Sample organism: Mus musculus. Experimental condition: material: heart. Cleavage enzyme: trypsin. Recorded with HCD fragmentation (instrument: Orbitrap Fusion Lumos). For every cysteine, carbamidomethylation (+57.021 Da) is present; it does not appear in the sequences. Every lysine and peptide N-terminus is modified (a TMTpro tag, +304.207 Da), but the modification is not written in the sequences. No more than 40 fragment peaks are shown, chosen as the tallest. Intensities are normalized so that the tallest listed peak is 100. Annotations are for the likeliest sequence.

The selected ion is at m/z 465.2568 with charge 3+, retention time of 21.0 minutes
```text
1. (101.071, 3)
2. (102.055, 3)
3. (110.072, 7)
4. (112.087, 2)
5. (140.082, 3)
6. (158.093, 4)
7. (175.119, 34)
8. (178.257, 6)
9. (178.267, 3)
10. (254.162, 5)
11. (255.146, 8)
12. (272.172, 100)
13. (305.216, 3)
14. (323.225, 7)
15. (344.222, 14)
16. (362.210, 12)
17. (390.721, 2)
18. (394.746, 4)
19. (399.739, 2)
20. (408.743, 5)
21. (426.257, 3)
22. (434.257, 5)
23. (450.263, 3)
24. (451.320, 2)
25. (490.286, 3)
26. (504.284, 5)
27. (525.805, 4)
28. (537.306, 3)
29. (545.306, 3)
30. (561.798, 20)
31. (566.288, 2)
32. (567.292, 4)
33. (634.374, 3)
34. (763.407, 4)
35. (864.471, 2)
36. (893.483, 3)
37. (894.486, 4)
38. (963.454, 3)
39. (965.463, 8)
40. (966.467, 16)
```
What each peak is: 175.119 = y1 +R | 272.172 = y2 +P | 362.210 = b3++ +RFD | 390.721 = b4++ +G | 504.284 = b6++ +VQ | 561.798 = b7++ +D | 158.093 = y1-NH3 | 254.162 = y2-H2O | 255.146 = y2-NH3 | 763.407 = b4-NH3 | 101.071 = Imm-Q | 112.087 = Imm-R-NH3 | 305.216 = intact tag
Candidate: RFDGVQDPR (prob. 99%)
PTMs: only the fixed ones
Chemical formula: C54[13C]7H97N17[15N]2O18
Calculated monoisotopic mass: 1392.7435 Da
Bond coverage: 5 of 8
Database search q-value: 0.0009
Taxon: Mus musculus
Stretches of unproven order: R1-D3, V5-Q6